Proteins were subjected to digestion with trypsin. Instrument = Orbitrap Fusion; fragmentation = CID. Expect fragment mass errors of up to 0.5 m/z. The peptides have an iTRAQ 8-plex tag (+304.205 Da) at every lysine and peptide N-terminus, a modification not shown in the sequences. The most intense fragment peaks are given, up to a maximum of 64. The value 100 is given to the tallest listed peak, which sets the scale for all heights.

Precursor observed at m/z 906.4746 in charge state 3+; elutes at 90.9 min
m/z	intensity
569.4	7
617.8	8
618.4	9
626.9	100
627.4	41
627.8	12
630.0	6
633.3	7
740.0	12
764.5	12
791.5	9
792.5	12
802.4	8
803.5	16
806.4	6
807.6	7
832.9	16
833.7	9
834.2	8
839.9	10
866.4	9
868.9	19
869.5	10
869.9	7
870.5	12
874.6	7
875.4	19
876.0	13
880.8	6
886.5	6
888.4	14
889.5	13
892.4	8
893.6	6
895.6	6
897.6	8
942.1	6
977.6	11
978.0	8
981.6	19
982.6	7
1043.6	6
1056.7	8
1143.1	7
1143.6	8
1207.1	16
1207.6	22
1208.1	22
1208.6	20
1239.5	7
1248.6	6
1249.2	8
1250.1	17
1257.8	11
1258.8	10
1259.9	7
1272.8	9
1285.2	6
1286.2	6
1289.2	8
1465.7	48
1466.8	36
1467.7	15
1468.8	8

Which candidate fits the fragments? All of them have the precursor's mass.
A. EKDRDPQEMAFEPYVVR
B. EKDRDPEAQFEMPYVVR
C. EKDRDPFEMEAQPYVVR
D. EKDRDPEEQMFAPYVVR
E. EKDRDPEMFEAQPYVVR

B. Per candidate, the matched b and y ions number 9 for A, 13 for B, 8 for C, 10 for D and 10 for E.

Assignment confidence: confident, 99%
Peak annotations: y5 = 633.3 | y6 = 764.5 | y7 = 893.6 | y10 = 1239.5 | y12 = 1465.7 | y14(2+) = 868.9 | b3 = 981.6 | b4(2+) = 569.4 | b5(2+) = 626.9 | b7(2+) = 740.0 | b9(2+) = 839.9 | b11(2+) = 977.6 | y7-18 = 875.4 | b3 iso1 = 982.6 | y12 iso1 = 1466.8